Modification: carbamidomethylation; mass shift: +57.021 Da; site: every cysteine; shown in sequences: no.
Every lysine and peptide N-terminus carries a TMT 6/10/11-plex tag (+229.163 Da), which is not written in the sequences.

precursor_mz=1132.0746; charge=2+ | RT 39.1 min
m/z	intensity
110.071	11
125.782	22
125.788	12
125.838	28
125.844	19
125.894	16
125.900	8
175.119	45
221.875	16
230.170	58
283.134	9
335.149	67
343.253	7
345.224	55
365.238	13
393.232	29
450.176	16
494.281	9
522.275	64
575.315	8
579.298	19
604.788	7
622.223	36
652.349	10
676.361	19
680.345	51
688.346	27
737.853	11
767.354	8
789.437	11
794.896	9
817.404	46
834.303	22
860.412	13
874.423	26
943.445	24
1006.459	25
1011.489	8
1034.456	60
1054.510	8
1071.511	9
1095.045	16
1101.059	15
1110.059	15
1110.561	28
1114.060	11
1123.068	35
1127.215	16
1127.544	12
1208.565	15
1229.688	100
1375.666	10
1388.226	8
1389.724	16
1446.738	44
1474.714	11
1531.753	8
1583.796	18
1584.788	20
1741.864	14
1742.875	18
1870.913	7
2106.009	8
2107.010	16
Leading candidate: YEGTHGCPPFVLTTEGLR (confidence 0.99)
Modifications: only the fixed ones
Molecular formula: C98[13C]4H156N25[15N]O30S
Error: +1.8 ppm
Intensity explained: 58%
Bond coverage: 12 of 17
Protein's organism: Oceanidesulfovibrio marinus
Peak labels:
110.071 → imm H
175.119 → y1
230.170 → cleaved tag
345.224 → y3
365.238 → a1
393.232 → b1
494.281 → a2
522.275 → b2
575.315 → y5
579.298 → b3
652.349 → a4
676.361 → y6
680.345 → b4
737.853 → b11++
817.404 → b5
874.423 → b6
1006.459 → a7
1034.456 → b7
1123.068 → parent-H2O++
1229.688 → y11
1389.724 → y12
1446.738 → y13
1583.796 → y14
1584.788 → y14 iso1
1741.864 → y16
1742.875 → y16 iso1
1870.913 → y17

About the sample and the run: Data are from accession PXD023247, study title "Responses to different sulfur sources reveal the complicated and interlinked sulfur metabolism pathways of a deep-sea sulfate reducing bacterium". The sample is from Oceanidesulfovibrio marinus. Proteolytic enzyme: trypsin. Fragmentation by HCD; spectra measured on Q Exactive Plus.